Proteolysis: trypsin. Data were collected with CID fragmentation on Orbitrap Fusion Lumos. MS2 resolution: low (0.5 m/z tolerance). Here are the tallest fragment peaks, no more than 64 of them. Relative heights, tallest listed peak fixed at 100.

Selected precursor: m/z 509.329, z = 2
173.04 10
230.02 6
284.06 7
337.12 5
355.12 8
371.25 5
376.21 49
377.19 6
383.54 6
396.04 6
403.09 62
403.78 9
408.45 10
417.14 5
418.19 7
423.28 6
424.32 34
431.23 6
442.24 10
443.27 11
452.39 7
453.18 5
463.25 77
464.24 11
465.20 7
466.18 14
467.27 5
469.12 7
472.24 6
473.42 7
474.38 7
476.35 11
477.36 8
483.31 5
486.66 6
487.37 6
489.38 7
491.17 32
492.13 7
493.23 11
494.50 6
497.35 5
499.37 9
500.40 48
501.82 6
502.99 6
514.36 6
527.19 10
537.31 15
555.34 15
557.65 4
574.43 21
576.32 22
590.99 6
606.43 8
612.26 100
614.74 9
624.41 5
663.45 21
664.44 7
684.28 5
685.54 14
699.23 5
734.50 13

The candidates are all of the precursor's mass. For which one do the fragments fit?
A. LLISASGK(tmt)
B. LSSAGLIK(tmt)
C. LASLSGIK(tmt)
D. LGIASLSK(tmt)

Answer D: LGIASLSK(tmt).

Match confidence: almost certain, 99%
Labelled peaks:
- 337.12: b4-H2O
- 355.12: b4
- 376.21: y1
- 377.19: y1 isotope
- 424.32: y6++
- 442.24: b5
- 463.25: y2
- 464.24: y2 isotope
- 500.40: prec-H2O++
- 537.31: b6-H2O
- 555.34: b6
- 576.32: y3
- 624.41: b7-H2O
- 663.45: y4
- 664.44: y4 isotope
- 734.50: y5